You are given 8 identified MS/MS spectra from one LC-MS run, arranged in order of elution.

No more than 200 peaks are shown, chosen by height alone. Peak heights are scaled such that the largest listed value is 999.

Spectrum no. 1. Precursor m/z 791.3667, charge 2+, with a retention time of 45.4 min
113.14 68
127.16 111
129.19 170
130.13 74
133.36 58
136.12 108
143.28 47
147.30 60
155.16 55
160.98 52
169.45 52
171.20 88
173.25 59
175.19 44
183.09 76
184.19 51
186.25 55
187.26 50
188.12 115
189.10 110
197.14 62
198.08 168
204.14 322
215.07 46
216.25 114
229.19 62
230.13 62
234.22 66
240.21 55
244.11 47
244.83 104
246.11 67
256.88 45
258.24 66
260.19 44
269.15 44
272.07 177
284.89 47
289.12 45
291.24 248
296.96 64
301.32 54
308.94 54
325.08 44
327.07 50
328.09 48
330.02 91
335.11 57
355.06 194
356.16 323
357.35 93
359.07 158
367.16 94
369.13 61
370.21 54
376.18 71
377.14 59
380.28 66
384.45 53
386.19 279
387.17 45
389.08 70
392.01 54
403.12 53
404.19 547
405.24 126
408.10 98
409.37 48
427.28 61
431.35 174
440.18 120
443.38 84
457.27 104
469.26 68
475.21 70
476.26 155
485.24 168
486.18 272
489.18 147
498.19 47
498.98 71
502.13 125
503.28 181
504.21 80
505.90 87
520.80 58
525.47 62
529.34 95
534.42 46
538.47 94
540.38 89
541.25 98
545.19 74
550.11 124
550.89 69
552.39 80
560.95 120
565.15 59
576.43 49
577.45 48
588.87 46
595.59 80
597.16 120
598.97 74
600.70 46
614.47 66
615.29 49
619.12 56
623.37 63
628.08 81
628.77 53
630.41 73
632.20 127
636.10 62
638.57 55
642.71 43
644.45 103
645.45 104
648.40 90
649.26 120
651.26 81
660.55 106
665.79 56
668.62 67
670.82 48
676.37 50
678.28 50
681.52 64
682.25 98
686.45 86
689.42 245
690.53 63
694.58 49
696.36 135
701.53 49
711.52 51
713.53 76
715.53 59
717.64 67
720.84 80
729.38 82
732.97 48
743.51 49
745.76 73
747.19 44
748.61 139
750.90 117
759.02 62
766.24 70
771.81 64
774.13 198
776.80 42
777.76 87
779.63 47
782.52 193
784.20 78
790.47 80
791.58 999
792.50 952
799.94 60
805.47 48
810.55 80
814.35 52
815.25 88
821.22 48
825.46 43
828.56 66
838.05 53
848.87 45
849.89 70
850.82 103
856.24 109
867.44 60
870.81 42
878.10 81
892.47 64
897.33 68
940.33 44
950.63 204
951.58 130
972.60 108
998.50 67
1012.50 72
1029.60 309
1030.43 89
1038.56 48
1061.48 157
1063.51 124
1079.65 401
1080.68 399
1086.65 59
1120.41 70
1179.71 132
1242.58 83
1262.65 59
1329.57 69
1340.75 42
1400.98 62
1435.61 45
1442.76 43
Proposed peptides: {"GMNTVETC(cam)EGVLSGK": 0.98}
Elemental formula: C63H108N18O25S2; Theoretical neutral mass: 1580.7174 Da; Intensity explained: 20%; Order not shown by the fragments: G1-V5, T7-C8, E9-L12
Fragment assignments:
y1-H2O	129.19
y1	147.30
b2-H2O	171.20
y2	204.14
y3	291.24
a4	376.18
b4-H2O	386.19
b4 or y4	404.19
b5-H2O	485.24
b5-NH3	486.18
b5 or y5	503.28
b6	632.20
y7	689.42
y7 M+1	690.53
precursor-H2O^2	782.52
y9	950.63
y9 M+1	951.58
b10-H2O or y10-H2O	1061.48
y10	1079.65
b14	1435.61

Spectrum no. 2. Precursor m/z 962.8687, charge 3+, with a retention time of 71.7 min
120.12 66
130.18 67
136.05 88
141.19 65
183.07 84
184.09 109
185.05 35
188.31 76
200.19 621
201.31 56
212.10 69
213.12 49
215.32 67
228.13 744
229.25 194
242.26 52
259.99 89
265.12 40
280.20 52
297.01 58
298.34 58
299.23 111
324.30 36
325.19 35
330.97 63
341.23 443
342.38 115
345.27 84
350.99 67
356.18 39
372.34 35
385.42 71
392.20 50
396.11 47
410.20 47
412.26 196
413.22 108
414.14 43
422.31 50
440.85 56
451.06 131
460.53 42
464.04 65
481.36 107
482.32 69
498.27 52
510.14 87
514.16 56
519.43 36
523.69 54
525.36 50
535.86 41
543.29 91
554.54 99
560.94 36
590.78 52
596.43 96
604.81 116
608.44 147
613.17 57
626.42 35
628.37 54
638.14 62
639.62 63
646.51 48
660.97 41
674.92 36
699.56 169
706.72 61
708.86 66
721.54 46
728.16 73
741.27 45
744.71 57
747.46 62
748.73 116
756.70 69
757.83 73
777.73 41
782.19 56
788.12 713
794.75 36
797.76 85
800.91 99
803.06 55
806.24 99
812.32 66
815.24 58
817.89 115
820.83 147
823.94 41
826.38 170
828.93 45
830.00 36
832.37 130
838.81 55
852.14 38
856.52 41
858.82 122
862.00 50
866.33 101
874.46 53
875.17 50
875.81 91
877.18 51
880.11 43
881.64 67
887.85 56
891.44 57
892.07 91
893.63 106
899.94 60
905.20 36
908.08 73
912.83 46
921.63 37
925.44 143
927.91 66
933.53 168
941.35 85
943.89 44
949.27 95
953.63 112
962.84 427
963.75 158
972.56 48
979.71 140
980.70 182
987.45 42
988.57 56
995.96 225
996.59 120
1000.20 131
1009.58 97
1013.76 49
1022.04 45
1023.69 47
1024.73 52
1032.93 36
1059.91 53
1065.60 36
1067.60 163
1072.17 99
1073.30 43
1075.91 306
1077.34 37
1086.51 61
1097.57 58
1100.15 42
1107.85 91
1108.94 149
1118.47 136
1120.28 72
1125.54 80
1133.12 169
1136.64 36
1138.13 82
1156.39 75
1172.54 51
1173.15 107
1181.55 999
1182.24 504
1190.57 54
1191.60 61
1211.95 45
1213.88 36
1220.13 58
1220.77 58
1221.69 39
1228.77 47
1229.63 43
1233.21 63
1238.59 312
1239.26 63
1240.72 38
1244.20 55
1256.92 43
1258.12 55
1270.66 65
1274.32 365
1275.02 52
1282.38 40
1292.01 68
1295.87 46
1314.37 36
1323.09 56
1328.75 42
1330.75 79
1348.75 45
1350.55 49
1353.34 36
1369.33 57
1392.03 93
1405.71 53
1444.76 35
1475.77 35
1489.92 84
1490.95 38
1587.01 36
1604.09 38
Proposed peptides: {"NIIANPNC(cam)STAQLVVALKPLHEAATIK": 0.99}
Elemental formula: C127H216N36O38S; Theoretical neutral mass: 2885.5797 Da; Intensity explained: 30%; Order not shown by the fragments: N1-I2, S9-A11, Q12-L13, V14-A16, P19-T25, I26-K27
Fragment assignments:
a2	200.19
b2	228.13
y2	259.99
b3	341.23
b4	412.26
y10^2	554.54
b13^2	699.56
y22^3	788.12
y16^2	866.33
y9	979.71
y19^2	995.96
y20^2	1075.91
y10	1107.85
y21^2	1133.12
y22^2	1181.55
y11	1220.77
y11 M+1	1221.69
y23^2	1238.59
y14	1489.92
y14 M+1	1490.95

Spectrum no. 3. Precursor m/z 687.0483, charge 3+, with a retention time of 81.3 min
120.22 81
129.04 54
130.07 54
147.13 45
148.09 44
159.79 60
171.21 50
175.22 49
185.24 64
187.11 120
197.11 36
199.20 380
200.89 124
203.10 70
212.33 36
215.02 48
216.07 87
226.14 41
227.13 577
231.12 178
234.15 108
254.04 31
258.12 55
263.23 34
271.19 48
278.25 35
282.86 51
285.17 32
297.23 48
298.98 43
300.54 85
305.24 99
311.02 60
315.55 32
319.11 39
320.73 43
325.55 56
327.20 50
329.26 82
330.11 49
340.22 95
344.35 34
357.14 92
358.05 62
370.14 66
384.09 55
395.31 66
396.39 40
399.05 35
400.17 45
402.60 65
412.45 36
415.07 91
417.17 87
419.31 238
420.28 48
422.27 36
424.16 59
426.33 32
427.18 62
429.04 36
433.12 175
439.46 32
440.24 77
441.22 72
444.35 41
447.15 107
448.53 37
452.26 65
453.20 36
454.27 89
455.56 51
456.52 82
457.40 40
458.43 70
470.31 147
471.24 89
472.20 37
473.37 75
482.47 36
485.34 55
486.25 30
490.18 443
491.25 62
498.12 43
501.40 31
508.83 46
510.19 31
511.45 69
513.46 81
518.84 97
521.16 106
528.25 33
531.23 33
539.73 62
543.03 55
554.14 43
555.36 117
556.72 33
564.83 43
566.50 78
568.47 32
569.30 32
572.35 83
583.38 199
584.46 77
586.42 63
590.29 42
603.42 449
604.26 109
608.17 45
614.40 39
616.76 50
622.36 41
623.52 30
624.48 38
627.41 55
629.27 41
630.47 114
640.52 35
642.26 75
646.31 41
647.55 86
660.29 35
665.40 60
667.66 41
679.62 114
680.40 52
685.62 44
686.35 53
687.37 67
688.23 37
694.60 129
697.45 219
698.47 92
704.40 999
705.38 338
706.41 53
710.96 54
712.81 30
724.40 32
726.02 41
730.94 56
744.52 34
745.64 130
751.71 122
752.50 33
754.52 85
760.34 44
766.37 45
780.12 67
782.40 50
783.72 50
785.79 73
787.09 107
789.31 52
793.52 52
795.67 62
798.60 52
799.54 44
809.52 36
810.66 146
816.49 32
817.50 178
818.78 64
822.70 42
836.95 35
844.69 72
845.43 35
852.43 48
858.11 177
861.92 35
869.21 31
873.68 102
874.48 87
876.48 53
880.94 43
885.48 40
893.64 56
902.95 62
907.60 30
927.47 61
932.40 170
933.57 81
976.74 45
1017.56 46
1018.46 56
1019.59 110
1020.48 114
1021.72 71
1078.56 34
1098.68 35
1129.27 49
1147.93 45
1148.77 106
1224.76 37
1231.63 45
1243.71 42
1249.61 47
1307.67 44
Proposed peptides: {"ILLSGVGGITESDITLANASK": 0.99}
Elemental formula: C89H155N23O32; Theoretical neutral mass: 2058.1208 Da; Intensity explained: 37%; Order not shown by the fragments: S4-V6
Fragment assignments:
y1	147.13
a2	199.20
y2-H2O	216.07
b2	227.13
y2	234.15
y3	305.24
b3	340.22
y4	419.31
y4 M+1	420.28
b10^2	456.52
y5	490.18
y5 M+1	491.25
b11^2	521.16
b12-H2O^2 or a6	555.36
b6	583.38
b6 M+1	584.46
y6	603.42
y6 M+1	604.26
b8	697.45
b8 M+1	698.47
y7	704.40
y7 M+1	705.38
b9	810.66
y8	817.50
y9	932.40
y9 M+1	933.57
y10	1019.59
y11	1148.77
y12	1249.61

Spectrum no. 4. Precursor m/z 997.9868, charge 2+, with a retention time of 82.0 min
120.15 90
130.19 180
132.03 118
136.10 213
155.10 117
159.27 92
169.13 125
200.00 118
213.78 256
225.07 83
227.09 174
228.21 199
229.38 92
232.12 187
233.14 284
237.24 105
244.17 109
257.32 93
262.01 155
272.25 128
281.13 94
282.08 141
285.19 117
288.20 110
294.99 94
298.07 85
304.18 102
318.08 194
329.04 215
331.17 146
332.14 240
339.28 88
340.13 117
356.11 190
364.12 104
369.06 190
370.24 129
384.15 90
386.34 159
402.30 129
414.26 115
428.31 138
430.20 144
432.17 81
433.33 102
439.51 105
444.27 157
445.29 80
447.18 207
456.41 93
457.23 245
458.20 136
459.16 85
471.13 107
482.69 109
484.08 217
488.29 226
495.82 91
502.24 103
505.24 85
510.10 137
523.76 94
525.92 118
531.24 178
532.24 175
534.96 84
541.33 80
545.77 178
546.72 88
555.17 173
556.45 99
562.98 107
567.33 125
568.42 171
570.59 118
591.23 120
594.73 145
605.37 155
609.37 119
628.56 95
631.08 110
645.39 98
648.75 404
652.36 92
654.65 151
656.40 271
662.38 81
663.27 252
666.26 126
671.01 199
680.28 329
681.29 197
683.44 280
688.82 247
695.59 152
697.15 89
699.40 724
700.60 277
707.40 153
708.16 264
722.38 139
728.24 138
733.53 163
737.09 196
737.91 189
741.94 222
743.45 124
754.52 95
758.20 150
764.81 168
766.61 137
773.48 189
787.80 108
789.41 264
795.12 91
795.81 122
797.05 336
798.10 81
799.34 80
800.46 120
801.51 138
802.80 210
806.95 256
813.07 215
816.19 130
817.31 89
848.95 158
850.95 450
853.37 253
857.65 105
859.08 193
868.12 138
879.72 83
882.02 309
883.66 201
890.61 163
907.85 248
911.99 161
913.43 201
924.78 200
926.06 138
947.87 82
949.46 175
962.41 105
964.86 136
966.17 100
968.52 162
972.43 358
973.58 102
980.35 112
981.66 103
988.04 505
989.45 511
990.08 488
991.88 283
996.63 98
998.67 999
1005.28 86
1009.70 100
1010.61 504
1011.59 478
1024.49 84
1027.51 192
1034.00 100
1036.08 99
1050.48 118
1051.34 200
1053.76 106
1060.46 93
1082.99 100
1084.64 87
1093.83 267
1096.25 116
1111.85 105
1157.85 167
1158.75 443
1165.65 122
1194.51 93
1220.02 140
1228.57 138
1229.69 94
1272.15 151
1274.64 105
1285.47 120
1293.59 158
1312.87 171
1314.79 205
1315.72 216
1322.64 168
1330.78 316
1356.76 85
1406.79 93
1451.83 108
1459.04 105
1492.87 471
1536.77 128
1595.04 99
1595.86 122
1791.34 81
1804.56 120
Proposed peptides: {"TC(cam)FTGLSAFPITPASPDGR": 0.99}
Elemental formula: C88H135N23O28S; Theoretical neutral mass: 1993.9568 Da; Intensity explained: 14%; Order not shown by the fragments: T1-C2, F3-T4, A8-F9, P13-A14, P16-D17, G18-R19
Fragment assignments:
imm. F	120.15
y2	232.12
b2-H2O	244.17
b2	262.01
y4	444.27
y9^2	457.23
b4	510.10
y5	531.24
b5	567.33
a6	652.36
b6-H2O	662.38
b6	680.28
y7	699.40
y7 M+1	700.60
y8	800.46
y9	913.43
precursor-H2O^2	989.45
y10	1010.61
y12	1228.57
y12 M+1	1229.69
y13	1315.72

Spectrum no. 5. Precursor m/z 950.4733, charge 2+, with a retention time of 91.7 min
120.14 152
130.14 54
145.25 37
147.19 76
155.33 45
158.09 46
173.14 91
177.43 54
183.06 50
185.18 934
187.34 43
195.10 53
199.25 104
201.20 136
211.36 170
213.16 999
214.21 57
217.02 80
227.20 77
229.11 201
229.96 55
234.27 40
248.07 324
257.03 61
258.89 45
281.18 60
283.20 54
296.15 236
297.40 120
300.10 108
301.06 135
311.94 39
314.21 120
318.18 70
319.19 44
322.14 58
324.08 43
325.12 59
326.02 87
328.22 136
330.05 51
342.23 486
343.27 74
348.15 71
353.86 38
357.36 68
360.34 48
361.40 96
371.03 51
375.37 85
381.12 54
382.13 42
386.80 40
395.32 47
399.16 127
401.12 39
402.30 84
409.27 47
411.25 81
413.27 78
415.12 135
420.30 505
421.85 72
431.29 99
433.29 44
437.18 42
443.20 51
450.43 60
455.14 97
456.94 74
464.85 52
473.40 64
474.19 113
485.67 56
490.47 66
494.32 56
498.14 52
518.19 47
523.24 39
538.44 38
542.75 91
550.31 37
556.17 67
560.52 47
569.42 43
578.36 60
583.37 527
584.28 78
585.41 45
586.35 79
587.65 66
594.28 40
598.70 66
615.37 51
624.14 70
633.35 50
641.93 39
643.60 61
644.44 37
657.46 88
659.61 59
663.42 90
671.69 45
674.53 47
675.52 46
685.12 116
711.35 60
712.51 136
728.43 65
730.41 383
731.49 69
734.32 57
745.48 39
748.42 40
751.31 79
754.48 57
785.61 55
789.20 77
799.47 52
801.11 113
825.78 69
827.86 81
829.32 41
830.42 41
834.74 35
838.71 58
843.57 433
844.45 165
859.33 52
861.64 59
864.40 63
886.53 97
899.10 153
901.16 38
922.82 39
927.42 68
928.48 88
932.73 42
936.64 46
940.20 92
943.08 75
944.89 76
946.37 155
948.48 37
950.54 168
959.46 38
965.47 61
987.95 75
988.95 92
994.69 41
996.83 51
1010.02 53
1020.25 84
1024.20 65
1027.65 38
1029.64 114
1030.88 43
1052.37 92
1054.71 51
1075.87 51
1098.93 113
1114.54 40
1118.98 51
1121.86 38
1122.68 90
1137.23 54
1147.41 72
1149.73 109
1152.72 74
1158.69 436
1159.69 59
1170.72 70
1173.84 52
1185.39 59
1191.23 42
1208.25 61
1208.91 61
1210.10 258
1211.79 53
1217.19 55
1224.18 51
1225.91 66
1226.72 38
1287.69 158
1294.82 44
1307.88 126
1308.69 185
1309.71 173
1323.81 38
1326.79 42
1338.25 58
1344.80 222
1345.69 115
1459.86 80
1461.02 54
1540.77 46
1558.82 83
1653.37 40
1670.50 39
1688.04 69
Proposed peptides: {"LVEVDGEEWLFYTATK": 0.99}
Elemental formula: C89H130N18O28; Theoretical neutral mass: 1898.9302 Da; Intensity explained: 36%; Order not shown by the fragments: L1-V2, T13-A14
Fragment assignments:
imm. F	120.14
y1-NH3	130.14
y1	147.19
a2	185.18
b2	213.16
y2	248.07
a3	314.21
b3	342.23
y4-H2O	402.30
y4	420.30
y5	583.37
y5 M+1	584.28
y6-H2O	712.51
y6	730.41
y6 M+1	731.49
y7	843.57
y8	1029.64
y9	1158.69
y9 M+1	1159.69
b10	1170.72
y10	1287.69
y11	1344.80
y11 M+1	1345.69
y12	1459.86
y12 M+1	1461.02
y13-H2O	1540.77
y13	1558.82

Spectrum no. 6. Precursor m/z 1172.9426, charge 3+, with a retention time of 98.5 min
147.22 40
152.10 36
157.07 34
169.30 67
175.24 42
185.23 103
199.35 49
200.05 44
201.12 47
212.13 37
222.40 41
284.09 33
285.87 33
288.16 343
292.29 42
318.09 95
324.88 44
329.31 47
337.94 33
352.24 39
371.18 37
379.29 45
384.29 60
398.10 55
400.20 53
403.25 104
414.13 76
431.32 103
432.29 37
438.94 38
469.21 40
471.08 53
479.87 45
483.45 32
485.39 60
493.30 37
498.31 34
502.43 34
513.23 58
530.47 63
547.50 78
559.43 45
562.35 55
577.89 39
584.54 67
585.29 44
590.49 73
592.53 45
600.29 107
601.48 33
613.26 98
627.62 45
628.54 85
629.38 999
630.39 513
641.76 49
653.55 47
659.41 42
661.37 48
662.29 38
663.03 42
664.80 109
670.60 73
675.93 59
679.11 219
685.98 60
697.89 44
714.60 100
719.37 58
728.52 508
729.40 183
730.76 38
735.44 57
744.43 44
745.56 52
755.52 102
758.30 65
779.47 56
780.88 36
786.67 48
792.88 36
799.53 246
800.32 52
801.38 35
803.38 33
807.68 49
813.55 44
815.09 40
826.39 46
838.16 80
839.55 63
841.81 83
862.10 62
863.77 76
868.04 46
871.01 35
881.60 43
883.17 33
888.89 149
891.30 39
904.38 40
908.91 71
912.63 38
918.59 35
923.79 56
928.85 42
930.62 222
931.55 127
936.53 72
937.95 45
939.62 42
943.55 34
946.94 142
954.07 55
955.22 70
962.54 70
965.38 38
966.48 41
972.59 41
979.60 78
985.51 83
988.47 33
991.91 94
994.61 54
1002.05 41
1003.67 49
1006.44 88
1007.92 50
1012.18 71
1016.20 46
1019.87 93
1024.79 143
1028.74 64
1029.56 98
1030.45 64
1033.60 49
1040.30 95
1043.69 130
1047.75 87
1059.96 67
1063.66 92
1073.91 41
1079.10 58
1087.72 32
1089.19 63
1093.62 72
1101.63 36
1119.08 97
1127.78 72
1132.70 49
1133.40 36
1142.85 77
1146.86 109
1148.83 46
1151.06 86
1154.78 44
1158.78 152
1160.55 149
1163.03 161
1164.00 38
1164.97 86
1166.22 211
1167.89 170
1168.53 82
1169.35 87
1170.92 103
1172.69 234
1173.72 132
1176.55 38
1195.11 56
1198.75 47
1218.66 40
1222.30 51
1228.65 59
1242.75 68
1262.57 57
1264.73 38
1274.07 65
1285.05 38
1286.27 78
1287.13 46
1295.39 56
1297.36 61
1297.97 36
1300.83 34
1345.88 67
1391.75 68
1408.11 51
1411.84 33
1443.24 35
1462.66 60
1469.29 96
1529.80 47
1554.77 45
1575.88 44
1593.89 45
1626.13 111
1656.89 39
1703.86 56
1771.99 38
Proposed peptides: {"ALAQESASKGVTVNVVAPGYIATEMVMAVPEDIR": 0.99}
Elemental formula: C153H254N40O50S2; Theoretical neutral mass: 3515.8004 Da; Intensity explained: 30%; Order not shown by the fragments: A1-L2, A3-Q4, A7-G10, V11-V13, V15-A17, P18-E24, P30-E31
Fragment assignments:
y1	175.24
b2	185.23
y2	288.16
b4	384.29
y3	403.25
b5	513.23
b6	600.29
b6 M+1	601.48
y5	629.38
y5 M+1	630.39
b14^2	679.11
y6	728.52
y6 M+1	729.40
y7	799.53
y8	930.62
y8 M+1	931.55
b10	943.55
y17^2	946.94
b21-H2O^2	1019.87
y9	1029.56
y9 M+1	1030.45
y10	1160.55
b13	1242.75
b17	1626.13

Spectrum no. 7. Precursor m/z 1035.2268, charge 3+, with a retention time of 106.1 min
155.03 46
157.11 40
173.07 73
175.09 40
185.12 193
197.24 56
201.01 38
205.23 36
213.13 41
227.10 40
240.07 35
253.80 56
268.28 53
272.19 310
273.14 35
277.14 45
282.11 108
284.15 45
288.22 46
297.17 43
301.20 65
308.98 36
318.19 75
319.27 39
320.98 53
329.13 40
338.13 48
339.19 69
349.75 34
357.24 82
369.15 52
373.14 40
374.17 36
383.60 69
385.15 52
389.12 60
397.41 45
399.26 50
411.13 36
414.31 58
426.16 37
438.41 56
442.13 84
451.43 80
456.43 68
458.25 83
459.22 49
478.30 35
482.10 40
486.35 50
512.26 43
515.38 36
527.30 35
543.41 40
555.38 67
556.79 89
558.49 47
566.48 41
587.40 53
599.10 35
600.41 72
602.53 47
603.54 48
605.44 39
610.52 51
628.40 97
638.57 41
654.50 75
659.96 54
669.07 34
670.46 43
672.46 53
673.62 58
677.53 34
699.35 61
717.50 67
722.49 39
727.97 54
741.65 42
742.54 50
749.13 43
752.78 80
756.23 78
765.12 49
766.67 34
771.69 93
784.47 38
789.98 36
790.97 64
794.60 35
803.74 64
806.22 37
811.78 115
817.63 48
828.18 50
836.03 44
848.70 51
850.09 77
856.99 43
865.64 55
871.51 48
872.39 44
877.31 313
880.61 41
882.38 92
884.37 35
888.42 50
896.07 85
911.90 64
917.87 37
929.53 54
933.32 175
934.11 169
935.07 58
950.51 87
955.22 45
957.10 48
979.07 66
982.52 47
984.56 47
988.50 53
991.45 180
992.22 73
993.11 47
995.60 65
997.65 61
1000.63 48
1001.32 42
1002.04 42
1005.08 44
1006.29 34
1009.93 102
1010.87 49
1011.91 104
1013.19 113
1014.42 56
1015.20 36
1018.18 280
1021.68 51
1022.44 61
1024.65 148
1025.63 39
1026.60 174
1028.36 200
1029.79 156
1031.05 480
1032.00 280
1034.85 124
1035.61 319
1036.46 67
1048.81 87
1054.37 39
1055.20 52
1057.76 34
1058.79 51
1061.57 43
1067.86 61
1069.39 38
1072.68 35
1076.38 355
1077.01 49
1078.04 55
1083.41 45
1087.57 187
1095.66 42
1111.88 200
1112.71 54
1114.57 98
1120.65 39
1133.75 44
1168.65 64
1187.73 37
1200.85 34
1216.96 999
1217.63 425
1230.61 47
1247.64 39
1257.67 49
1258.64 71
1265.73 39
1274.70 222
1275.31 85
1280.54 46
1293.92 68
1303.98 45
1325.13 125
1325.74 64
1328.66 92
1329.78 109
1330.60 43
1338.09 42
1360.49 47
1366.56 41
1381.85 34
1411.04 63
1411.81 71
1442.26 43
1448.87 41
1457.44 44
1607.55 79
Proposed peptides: {"LAVTATDPLAGIDIPNVVREEGAALEALER": 0.90}
Elemental formula: C135H227N37O46; Theoretical neutral mass: 3102.6561 Da; Intensity explained: 20%; Order not shown by the fragments: L1-A2, T4-A5, T6-D7, P8-L9, G11-I12, V17-E21, G22-E29
Fragment assignments:
y1	175.09
b2	185.12
b3	284.15
a4	357.24
y14^2	771.69
y23^3	811.78
y16^2	877.31
b9	882.38
y9	929.53
y17^2	933.32
b19-NH3^2 or b19-H2O^2	950.51
y18^2	991.45
y20^2	1076.38
y21^2	1111.88
y23^2	1216.96
y25^2	1325.13
b15	1448.87

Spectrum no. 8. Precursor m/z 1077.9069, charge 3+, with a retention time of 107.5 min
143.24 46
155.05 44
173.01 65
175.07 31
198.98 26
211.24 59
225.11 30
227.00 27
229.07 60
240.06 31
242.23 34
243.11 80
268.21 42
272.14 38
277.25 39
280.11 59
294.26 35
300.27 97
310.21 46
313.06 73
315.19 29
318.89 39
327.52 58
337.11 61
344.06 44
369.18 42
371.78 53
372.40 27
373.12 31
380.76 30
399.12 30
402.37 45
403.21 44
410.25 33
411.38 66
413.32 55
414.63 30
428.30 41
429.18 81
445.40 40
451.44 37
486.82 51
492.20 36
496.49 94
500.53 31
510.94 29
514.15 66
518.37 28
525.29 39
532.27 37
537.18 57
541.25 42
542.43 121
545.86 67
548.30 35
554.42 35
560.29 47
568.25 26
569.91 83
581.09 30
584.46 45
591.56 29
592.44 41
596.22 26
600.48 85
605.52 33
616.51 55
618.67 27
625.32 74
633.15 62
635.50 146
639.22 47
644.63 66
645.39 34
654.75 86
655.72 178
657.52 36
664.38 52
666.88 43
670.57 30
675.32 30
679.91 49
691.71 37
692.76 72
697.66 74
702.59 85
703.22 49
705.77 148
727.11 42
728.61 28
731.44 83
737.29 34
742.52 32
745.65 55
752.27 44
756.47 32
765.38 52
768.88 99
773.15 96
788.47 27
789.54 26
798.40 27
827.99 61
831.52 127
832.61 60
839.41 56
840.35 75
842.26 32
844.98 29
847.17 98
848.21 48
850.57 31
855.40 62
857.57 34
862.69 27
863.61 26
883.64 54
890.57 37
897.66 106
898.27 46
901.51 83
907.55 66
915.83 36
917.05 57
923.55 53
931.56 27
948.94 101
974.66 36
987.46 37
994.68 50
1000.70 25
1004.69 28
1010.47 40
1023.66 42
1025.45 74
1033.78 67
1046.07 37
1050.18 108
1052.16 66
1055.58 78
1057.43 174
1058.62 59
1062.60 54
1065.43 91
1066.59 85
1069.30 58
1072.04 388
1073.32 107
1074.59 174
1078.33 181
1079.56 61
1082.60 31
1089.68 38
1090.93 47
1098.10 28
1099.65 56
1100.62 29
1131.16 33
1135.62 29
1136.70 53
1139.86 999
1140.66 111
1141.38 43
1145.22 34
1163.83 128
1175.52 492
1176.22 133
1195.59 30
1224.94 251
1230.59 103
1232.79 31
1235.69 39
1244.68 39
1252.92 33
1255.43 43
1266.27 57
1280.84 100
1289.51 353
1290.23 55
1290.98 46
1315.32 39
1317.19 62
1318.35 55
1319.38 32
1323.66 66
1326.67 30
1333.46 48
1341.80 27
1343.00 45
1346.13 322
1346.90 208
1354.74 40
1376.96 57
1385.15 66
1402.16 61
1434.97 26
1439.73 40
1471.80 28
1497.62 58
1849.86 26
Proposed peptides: {"EGLELIEVAPGIDIERDILAHMDFAPIVR": 0.99}
Elemental formula: C145H235N37O44S; Theoretical neutral mass: 3230.7009 Da; Intensity explained: 27%; Order not shown by the fragments: E1-L3, E4-L5, P10-I18, L19-D23, F24-R29
Fragment assignments:
b3	300.27
b5	542.43
y11^2	635.50
b6	655.72
y6	702.59
y16^2 or y8	948.94
b20-H2O^2	1065.43
precursor-H2O^3	1072.04
y20^2	1139.86
y21^2	1175.52
y22^2	1224.94
y23^2	1289.51
y24^2	1346.13

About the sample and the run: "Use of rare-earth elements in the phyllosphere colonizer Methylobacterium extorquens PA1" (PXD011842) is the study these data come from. Species sampled: Methylorubrum extorquens PA1. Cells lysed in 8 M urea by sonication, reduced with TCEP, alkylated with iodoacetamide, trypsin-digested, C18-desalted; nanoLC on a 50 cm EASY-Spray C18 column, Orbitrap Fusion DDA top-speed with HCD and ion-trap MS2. Protease used: trypsin. Note that the data were acquired on Orbitrap Fusion with HCD fragmentation. Fragment tolerance: 0.5 m/z.